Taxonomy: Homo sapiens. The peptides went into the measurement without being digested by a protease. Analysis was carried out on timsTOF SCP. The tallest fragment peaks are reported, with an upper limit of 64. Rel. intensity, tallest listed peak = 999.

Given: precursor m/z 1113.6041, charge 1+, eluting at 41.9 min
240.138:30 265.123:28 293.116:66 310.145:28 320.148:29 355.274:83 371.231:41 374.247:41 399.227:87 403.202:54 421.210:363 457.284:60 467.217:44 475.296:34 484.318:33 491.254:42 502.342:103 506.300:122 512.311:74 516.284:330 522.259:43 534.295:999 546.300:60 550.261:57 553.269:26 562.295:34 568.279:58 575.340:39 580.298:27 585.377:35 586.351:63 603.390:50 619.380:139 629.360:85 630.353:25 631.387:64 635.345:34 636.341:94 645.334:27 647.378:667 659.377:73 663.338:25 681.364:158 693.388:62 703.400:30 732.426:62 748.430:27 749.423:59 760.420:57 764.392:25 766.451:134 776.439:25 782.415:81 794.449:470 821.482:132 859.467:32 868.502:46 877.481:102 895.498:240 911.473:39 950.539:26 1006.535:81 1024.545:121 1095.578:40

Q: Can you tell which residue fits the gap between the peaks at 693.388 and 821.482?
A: For a gap of 128.094, the match is lysine (K), with residue mass 128.095.

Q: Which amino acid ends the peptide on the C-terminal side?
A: Alanine, A.

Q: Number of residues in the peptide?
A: It has 9 residues.

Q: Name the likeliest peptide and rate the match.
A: YEKILFTEA
Estimated confidence: 0.99
Not ruled out: -

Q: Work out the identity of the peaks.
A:
| m/z | ion |
|---|---|
| 265.123 | a2 |
| 293.116 | b2 |
| 320.148 | y3 |
| 355.274 | int. KIL |
| 371.231 | int. EKI |
| 374.247 | int. ILF |
| 421.210 | b3 |
| 467.217 | y4 |
| 475.296 | int. ILFT |
| 484.318 | int. EKIL |
| 491.254 | int. LFTE |
| 502.342 | int. KILF |
| 506.300 | a4 |
| 516.284 | b4-H2O |
| 534.295 | b4 |
| 562.295 | y5-H2O |
| 580.298 | y5 |
| 619.380 | a5 |
| 629.360 | b5-H2O |
| 630.353 | b5-NH3 |
| 647.378 | b5 |
| 693.388 | y6 |
| 766.451 | a6 |
| 776.439 | b6-H2O |
| 794.449 | b6 |
| 821.482 | y7 |
| 877.481 | b7-H2O |
| 895.498 | b7 |
| 950.539 | y8 |
| 1006.535 | b8-H2O |
| 1024.545 | b8 |
| 1095.578 | p-H2O |

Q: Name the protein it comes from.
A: 26S proteasome non-ATPase regulatory subunit 8 (PSMD8, P48556), residues 279 to 287.

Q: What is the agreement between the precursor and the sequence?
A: Calculated m/z 1113.5827 implies an error of +19.3 ppm.

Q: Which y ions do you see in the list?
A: y3, y4, y5, y6, y7 and y8.